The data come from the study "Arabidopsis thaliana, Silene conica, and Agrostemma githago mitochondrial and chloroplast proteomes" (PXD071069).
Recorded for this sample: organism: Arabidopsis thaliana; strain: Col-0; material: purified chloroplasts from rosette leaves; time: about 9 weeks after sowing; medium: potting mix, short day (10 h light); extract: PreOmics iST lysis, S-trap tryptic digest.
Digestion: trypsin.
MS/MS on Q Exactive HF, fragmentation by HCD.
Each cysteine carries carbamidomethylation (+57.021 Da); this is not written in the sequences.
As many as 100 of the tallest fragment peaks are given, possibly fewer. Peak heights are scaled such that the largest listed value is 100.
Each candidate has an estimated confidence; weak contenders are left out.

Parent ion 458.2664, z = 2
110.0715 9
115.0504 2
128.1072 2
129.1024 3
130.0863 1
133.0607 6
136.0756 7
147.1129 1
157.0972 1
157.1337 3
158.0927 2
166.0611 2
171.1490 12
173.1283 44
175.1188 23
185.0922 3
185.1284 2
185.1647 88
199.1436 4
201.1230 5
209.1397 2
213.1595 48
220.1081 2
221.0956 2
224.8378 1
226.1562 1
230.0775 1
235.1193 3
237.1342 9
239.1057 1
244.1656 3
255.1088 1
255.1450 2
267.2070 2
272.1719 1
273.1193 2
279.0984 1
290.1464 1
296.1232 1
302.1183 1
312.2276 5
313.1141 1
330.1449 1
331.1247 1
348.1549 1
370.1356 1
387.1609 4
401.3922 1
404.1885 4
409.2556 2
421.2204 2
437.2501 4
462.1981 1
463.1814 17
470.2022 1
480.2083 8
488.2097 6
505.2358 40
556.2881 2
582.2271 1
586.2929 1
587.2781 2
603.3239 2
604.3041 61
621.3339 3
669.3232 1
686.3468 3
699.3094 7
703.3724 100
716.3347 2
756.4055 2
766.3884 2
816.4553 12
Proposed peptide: VLVVTNDR (prob. 99%)
Elemental formula: C39H70N12O13
Calculated monoisotopic mass: 914.5185 Da
Precursor error: -0.3 ppm
Matched intensity: 77%
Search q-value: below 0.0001
Stretches of unproven order: none
Fragment assignments:
158.0927  y1-17
171.1490  internal VV-28
173.1283  internal VT-28
175.1188  y1
185.1647  a2
199.1436  internal VV
201.1230  internal VT
213.1595  b2
230.0775  internal ND
273.1193  y2-17
290.1464  y2
312.2276  b3
313.1141  internal TND-18
331.1247  internal TND
387.1609  y3-17
404.1885  y3
488.2097  y4-17
505.2358  y4
586.2929  y5-18
587.2781  y5-17
604.3041  y5
686.3468  y6-17
703.3724  y6
816.4553  y7